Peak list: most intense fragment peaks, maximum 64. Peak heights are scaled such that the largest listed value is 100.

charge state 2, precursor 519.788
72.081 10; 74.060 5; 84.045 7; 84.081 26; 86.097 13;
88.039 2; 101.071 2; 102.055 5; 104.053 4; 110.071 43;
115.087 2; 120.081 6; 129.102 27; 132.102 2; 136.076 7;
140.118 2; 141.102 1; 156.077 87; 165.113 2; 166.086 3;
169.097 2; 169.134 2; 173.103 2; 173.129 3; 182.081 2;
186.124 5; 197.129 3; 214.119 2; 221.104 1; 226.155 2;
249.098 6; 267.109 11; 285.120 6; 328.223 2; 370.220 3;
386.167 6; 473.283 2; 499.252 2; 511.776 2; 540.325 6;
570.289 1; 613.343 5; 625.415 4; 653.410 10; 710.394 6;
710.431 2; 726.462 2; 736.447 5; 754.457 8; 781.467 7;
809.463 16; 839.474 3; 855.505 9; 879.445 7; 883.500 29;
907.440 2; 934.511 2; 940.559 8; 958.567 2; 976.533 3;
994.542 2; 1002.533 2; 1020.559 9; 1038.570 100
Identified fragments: {"imm V": 72.08, "imm T": 74.06, "imm E-H2O": 84.05, "imm L/I": 86.10, "imm E": 102.06, "imm H": 110.07, "y1": 156.08, "a2": 186.12, "b2": 214.12, "y2-H2O": 267.11, "y2": 285.12, "b3": 370.22, "y3": 386.17, "y4": 499.25, "b5": 540.33, "y5": 570.29, "a6": 625.42, "b6": 653.41, "a7": 726.46, "b7-H2O": 736.45, "b7": 754.46, "a8": 855.51, "b8": 883.50, "prec": 1038.57}
Proposed peptides:
#1 NVRVAITEH - secure
Formula: C44H75N15O14
Calculated mass: 1037.5618 Da
Share of listed intensity explained: 67%
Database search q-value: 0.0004
Protein match: Abnormal spindle-like microcephaly-associated protein (ASPM, Q8IZT6)
Location: 585-593
Protein's organism: Homo sapiens

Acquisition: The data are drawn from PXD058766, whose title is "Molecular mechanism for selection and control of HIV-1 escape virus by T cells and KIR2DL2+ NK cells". Species listed for the study: Homo sapiens and Human immunodeficiency virus 1. Recorded for this sample: strain: CD4.221-C*12:02; material: B lymphoblastoid cells; treatment: HIV-1 NL4-3 PolV472A infection; genotype: virus Pol V472A mutant; time: 3 days post infection; extract: HLA class I peptides (W6/32 immunoprecipitation); fraction: even fraction pool. These are peptides measured without any protease digest. The mass spectrometer used for acquisition was Q Exactive HF.